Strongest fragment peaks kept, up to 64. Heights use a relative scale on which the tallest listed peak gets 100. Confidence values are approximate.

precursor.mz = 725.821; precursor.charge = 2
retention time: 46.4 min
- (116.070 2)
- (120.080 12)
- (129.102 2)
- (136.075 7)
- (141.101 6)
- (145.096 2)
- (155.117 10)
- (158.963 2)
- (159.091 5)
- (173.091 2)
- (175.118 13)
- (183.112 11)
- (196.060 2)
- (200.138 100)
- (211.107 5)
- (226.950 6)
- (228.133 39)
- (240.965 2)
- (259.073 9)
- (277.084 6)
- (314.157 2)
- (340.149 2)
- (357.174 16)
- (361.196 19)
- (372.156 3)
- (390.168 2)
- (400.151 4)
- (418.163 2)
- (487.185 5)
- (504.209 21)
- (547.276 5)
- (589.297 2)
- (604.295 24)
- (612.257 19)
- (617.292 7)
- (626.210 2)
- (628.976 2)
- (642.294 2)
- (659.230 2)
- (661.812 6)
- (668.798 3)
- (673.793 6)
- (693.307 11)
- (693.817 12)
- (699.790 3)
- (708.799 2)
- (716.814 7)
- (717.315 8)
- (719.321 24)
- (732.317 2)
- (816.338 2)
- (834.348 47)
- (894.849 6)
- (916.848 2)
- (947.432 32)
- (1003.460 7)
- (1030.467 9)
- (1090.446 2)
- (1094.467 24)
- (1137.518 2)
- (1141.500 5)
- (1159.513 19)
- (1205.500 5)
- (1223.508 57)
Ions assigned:
200.138  a2
1223.508  y9
834.348  y6
228.133  b2
947.432  y7
1094.467  y8
604.295  y4
719.321  y5
504.209  b4
1159.513  y9-CH4SO
361.196  y2
612.257  y9^2
357.174  b3
175.118  y1
693.817  precursor-CH4SO^2
259.073  internal EM(+15.99)-H2O
1030.467  y8-CH4SO
717.315  precursor-H2O^2+i
617.292  b5
716.814  precursor-H2O^2
277.084  internal EM(+15.99)
547.276  y3
487.185  b4-NH3
159.091  immonium W
1205.500  y9-H2O
211.107  b2-NH3
668.798  y10^2
372.156  internal IEM(+15.99)-H2O
589.297  a5
340.149  b3-NH3
390.168  internal IEM(+15.99)
816.338  y6-H2O
1090.446  b9
732.317  b6
Candidate sequences:
1) NIEM(+15.99)IDDGWWR | 99%
Intensity explained: 81%
Neutral mass: 1449.627 Da

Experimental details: Sample organism: Homo sapiens. The study characterizes chondroitin sulfate linkage and heavy-chain cross-linkage region glycopeptides of the inter-alpha-trypsin inhibitor complex (bikunin) from human plasma, urine and cerebrospinal fluid. Tryptic glycopeptides were enriched by strong anion exchange with stepwise NaCl elution, partially depolymerized with chondroitinase ABC, and analyzed by LC-MS/MS under varying HCD conditions, including sodium adduct analysis and beta elimination. Trypsin digestion, strong anion exchange enrichment with 0.4/0.8/1.6 M NaCl elution, chondroitinase ABC partial depolymerization; LC-MS/MS with HCD on Q Exactive (some on Orbitrap Fusion); variable collision energy and sodium adducts. Sample details: material: urine. Precursor fragmentation: HCD.